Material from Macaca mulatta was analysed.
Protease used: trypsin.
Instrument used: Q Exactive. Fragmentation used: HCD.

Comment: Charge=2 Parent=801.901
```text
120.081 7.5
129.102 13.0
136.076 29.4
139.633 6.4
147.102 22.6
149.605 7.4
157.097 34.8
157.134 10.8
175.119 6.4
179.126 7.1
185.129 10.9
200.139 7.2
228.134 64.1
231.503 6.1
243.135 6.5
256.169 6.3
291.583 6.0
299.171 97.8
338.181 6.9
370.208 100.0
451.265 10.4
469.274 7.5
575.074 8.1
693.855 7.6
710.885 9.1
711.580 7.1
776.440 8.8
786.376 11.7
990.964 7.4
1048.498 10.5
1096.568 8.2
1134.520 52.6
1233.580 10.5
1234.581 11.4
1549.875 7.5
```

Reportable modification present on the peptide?
Yes, the peptide carries carbamylation on the N-terminus.

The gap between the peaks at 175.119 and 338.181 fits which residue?
The peaks are 163.062 apart, matching tyrosine (Y) with residue mass 163.063.

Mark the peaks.
175.119 [y1 +R], 338.181 [y2 +Y], 451.265 [y3 +L], 786.376 [y6 +GYD], 1134.520 [y9 +SNF], 1233.580 [y10 +V], 157.097 [b1 +[Carbamyl]-L], 228.134 [b2 +A], 299.171 [b3 +A], 370.208 [b4 +A], 469.274 [b5 +V], 129.102 [a1], 200.139 [a2], 120.081 [F immonium], 136.076 [Y immonium], 1234.581 [y10 13C]

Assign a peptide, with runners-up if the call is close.
[Carbamyl]-LAAAVSNFGYDLYR
How sure: 90%

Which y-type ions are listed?
y1, y2, y3, y6, y9 and y10.